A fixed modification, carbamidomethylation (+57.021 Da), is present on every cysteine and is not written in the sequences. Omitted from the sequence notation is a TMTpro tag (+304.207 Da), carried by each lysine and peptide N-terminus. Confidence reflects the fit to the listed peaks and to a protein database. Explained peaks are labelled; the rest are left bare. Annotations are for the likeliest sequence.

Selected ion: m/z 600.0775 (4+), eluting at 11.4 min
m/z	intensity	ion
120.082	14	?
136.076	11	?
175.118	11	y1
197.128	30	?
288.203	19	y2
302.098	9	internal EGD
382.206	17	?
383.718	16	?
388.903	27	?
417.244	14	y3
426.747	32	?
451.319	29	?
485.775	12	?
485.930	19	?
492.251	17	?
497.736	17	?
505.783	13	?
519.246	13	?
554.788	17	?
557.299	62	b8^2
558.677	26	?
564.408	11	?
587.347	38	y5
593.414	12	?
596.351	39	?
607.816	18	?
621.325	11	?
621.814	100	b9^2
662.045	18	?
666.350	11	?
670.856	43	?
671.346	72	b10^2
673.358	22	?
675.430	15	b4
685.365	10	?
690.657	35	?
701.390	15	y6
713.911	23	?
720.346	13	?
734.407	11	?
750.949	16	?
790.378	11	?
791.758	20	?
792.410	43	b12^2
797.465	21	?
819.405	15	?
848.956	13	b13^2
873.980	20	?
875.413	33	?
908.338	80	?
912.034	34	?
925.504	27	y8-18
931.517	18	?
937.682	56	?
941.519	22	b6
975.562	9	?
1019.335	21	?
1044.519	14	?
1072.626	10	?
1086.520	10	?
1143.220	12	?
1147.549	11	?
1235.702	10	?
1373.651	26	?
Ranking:
  SGLLHEGDEVLEINGIEIR, probability 99%
Mods: only the fixed ones | Chemical formula: C98[13C]7H174N26[15N]2O35 | Monoisotopic mass: 2396.2872 Da | Precursor mass error: -2.6 ppm | Explained intensity: 31% | Source protein: Protein PALS1 (PALS1, Q8N3R9) | Residues: 292-310 | Neutral mass: 2396.281 Da | Order not shown by the fragments: S1-L4, H5-E6, G7-D8, L11-E12, G15-I16

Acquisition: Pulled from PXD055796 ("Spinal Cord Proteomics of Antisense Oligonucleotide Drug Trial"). Taxon: Homo sapiens. Experimental condition: run type: fraction series; material: spinal cord tissue; extract: high-pH reversed-phase peptide fraction; fraction: 57. The proteins were cleaved with trypsin. MS2 spectra: HCD, acquired on Orbitrap Astral.